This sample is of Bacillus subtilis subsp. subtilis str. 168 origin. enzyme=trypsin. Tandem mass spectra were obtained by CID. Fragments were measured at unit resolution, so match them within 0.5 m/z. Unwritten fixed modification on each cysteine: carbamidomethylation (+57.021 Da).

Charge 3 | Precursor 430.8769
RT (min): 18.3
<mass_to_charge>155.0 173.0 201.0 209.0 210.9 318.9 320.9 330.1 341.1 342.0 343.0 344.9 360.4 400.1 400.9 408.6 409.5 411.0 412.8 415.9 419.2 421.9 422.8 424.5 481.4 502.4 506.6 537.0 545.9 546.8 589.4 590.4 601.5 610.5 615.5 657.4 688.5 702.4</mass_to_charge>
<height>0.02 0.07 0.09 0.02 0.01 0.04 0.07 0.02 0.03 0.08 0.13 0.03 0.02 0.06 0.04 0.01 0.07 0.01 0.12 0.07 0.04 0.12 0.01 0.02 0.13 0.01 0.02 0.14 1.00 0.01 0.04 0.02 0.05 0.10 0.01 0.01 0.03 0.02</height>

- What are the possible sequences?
  * AEEIEEEARSK [0.99]

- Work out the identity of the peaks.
  * 173.0 = a(2)
* 201.0 = b(2)
* 342.0 = b(6)-H2O^2
* 360.4 = y(6)^2
* 481.4 = y(8)^2
* 537.0 = y(9)-H2O^2
* 545.9 = y(9)^2
* 610.5 = y(10)^2

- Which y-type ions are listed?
  y6, y8, y9 and y10.

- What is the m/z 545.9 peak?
  Peak m/z 545.9 -> y(9)^2: the last 9 residues (EIEEEARSK), charge 2+.

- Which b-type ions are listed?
  b2.

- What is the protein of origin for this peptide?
  Global transcriptional regulator CodY (codY, P39779), residues 159 to 169.